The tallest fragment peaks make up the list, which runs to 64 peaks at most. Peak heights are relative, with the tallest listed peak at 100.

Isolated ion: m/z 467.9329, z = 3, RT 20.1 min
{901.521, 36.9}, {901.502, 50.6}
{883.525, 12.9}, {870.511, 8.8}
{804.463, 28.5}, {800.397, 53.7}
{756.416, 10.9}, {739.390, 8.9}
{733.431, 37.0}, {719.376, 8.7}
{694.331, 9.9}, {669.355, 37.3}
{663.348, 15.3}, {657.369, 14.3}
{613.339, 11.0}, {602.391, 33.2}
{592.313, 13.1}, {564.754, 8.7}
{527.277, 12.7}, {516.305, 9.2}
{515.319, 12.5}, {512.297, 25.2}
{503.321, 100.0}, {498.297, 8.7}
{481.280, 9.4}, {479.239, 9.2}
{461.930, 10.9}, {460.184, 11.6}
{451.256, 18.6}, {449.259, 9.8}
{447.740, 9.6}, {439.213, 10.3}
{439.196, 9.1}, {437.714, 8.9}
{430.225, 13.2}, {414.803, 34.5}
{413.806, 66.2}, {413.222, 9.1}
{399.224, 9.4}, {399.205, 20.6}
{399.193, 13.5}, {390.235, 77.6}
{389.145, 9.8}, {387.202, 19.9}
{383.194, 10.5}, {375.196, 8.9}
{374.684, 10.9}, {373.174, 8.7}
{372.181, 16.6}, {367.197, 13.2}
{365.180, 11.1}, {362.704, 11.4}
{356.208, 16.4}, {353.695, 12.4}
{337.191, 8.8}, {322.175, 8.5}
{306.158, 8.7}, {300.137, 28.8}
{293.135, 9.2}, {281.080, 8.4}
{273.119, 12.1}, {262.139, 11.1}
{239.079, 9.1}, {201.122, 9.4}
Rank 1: GSDLKPAMVIKDK
Assignment confidence: confident, 99%
Elemental formula: C61H108N16O19S | Calculated monoisotopic mass: 1400.7697 Da | Error: +5.1 ppm | Matched intensity: 44% | Bonds covered: 8 of 12
Annotation: 503.321 y4; 390.235 y3; 800.397 b8; 669.355 b7; 733.431 y6; 901.521 y8; 602.391 y5; 300.137 internal PAM; 804.463 y7; 399.205 internal PAMV; 451.256 y8++; 515.319 y9++; 262.139 y2; 461.930 precursor-H2O+++; 373.174 b4

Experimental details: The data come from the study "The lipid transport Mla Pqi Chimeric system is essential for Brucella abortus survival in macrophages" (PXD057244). Source organism: Brucella abortus. Sample details: material: cell lysate; extract: Strep-tag affinity pull-down of MpcA (MagStrep XT beads). Proteins were proteolysed with trypsin. Measurements were performed with timsTOF Pro as the instrument.